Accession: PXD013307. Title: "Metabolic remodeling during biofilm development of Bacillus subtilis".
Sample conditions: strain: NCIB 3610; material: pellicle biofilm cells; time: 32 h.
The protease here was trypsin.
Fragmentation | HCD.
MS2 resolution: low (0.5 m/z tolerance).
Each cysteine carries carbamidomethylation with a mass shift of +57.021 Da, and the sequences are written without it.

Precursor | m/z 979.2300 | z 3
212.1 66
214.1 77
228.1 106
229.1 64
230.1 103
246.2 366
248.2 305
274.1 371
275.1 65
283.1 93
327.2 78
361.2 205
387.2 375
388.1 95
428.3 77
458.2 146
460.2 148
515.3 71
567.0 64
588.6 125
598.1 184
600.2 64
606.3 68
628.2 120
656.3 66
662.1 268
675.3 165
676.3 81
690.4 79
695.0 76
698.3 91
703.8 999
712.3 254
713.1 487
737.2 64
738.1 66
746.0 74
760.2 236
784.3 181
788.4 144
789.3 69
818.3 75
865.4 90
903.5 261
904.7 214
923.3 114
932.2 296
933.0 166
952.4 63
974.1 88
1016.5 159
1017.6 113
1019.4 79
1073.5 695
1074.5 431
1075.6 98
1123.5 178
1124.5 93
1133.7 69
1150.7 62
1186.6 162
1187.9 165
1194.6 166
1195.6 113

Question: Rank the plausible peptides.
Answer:
  CLLAGIRPEIAQTIVNLGIDLSQVITK, probability 99%

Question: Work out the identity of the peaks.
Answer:
- y2-H2O, 230.1
- a2, 246.2
- y2, 248.2
- b2, 274.1
- y3, 361.2
- b3, 387.2
- b3 isotope, 388.1
- b4, 458.2
- y4, 460.2
- b5, 515.3
- b11++, 598.1
- b6, 628.2
- b12++, 662.1
- y6, 675.3
- y6 isotope, 676.3
- b13-H2O++ or b13-NH3++, 703.8
- b13++, 712.3
- b7, 784.3
- y7, 788.4
- y7 isotope, 789.3
- b15++, 818.3
- y8, 903.5
- b17++, 932.2
- y9, 1016.5
- y9 isotope, 1017.6
- y10, 1073.5
- b10, 1123.5
- b10 isotope, 1124.5
- y11, 1186.6
- b11, 1194.6
- b11 isotope, 1195.6

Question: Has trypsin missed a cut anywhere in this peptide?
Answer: None were missed.

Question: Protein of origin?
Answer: RsbT co-antagonist protein RsbRA (rsbRA, P42409), residues 225 to 251.

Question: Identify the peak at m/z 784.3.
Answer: The peak at m/z 784.3 is assigned to b7, which represents the first 7 residues (CLLAGIR), charge 1+.

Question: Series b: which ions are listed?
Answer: b2, b3, b4, b5, b6, b7, b10, b11, b12, b13, b15 and b17.